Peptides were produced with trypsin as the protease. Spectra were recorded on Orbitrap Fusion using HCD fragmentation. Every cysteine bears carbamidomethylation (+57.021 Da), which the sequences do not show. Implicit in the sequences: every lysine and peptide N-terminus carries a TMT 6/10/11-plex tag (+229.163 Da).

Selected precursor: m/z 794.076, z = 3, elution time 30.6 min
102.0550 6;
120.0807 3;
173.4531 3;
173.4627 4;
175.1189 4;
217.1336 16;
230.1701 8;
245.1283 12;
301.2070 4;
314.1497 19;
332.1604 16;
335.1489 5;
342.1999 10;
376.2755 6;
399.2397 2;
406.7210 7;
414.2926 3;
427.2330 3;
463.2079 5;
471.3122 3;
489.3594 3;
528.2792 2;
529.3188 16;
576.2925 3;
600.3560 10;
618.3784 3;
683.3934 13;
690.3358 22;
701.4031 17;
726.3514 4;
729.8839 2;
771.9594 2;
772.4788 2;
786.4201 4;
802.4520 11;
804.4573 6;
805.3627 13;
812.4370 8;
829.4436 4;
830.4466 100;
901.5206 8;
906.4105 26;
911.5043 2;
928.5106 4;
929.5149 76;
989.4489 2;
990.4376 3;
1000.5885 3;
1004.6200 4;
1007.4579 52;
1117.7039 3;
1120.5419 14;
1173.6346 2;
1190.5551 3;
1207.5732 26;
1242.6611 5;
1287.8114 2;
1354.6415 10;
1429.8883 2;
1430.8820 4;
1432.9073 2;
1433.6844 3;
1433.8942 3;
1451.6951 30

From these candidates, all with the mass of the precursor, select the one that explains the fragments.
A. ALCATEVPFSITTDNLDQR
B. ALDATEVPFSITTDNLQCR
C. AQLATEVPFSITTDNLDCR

B fits best. Ion matches (b and y): 3 for A, 21 for B and 3 for C.

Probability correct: 0.99
Annotated peaks: b6 (830.4466); b7 (929.5149); y8 (1007.4579); y12 (1451.6951); y7 (906.4105); y10 (1207.5732); y5 (690.3358); internal PFS-H2O (314.1497); b5 (701.4031); b3 (529.3188); internal PF-CO (217.1336); internal PFS (332.1604); y9 (1120.5419); y6 (805.3627); b5-H2O (683.3934); internal PF (245.1283); a6 (802.4520); y11 (1354.6415); b4 (600.3560); b6-H2O (812.4370); a7 (901.5206); whole tag (230.1701); immonium E (102.0550); y3 (463.2079); b10-H2O (1242.6611); y2 (335.1489); y1 (175.1189); b1 (301.2070); y12^2+ (726.3514); b2 (414.2926); y4 (576.2925); immonium F (120.0807); y12-H2O (1433.6844); y10-NH3 (1190.5551); y8-NH3 (990.4376); b9 (1173.6346); y8-H2O (989.4489); b7-H2O (911.5043)